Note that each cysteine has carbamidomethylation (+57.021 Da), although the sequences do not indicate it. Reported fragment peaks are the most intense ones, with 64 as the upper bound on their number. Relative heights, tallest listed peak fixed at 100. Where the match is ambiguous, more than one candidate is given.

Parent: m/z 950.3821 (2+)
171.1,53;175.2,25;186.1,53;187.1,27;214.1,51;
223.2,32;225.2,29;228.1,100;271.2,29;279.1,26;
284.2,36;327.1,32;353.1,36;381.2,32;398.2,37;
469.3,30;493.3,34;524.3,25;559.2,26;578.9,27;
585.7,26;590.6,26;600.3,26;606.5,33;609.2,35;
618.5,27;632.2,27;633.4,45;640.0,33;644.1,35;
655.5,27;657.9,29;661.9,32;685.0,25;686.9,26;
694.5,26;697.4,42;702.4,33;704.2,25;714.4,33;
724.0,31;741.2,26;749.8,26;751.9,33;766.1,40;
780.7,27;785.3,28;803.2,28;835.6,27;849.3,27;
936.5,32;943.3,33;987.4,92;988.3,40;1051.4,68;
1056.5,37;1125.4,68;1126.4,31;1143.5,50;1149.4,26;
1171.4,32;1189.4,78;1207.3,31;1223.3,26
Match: GLLNVSS(ph)PSTS(ph)GM(ox)GSSSR - 0.45 or GLLNVS(ph)SPSTS(ph)GM(ox)GSSSR - 0.20 or GLLNVSS(ph)PS(ph)TSGM(ox)GSSSR - 0.10 or GLLNVSS(ph)PST(ph)SGM(ox)GSSSR - 0.10
Too few site-determining ions to place the modification firmly.
Observed mass: 1898.750 Da
Assigned peaks (first sequence):
* 1051.4 = y11-H3PO4
* 171.1 = b2
* 697.4 = y7
* 398.2 = b4
* 284.2 = b3
* 493.3 = y5
* 702.4 = y13^2
* 751.9 = y14^2
* 381.2 = b4-NH3
* 469.3 = a5
* 1149.4 = y11
* 175.2 = y1

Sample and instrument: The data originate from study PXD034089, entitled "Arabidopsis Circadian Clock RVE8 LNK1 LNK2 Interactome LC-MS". The sample material stems from Arabidopsis thaliana. 5 g seedling tissue; anti-FLAG IP then His/NTA purification (HFC baits) or GFP-TRAP (COR27/28); on-bead trypsin digestion, C18 cleanup; 2 h gradient on 75 µm x 50 cm PepMap C18, Orbitrap Fusion Lumos DDA with HCD/ion trap MS2. Instrument = Orbitrap Fusion Lumos. Low-resolution MS/MS; allow 0.5 m/z on fragment masses.